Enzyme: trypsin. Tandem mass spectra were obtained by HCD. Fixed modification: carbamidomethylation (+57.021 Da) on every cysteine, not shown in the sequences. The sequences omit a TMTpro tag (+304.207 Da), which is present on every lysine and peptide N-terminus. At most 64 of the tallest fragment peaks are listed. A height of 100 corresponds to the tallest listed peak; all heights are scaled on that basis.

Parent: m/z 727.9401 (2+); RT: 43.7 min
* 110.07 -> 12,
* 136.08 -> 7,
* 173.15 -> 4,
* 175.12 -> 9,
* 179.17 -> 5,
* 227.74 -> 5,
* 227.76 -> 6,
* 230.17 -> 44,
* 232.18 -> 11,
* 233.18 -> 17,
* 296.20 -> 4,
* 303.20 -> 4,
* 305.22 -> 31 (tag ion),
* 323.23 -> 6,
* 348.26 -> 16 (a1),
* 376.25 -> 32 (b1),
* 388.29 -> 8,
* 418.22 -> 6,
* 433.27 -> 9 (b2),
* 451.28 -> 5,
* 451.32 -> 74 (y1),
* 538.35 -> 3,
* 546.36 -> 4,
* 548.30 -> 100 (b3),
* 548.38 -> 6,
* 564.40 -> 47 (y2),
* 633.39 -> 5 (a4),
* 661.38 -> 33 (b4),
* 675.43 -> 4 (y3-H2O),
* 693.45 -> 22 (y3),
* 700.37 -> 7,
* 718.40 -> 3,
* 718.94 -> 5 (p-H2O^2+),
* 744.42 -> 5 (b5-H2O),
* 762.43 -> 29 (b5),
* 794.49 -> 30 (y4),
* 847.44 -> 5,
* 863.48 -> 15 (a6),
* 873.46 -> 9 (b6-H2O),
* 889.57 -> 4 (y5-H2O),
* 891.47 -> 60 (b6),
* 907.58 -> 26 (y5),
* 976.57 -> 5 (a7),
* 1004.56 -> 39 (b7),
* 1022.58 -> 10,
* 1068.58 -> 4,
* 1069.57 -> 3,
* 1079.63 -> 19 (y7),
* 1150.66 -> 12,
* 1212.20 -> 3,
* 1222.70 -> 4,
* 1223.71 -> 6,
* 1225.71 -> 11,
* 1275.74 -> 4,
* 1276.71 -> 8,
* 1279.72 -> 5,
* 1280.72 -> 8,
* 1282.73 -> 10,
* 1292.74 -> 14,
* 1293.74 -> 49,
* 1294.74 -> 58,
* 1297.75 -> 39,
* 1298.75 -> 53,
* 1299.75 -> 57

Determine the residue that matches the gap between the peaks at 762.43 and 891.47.
Observed difference: 129.04. Matching residue: glutamate (E). Residue mass: 129.04.

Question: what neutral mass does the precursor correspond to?
In daltons, 1453.866, from (m/z − 1.00728) × 2.

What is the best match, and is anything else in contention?
AGDITELK
ID confidence: near certain, 99%
Lower-ranked matches: none in contention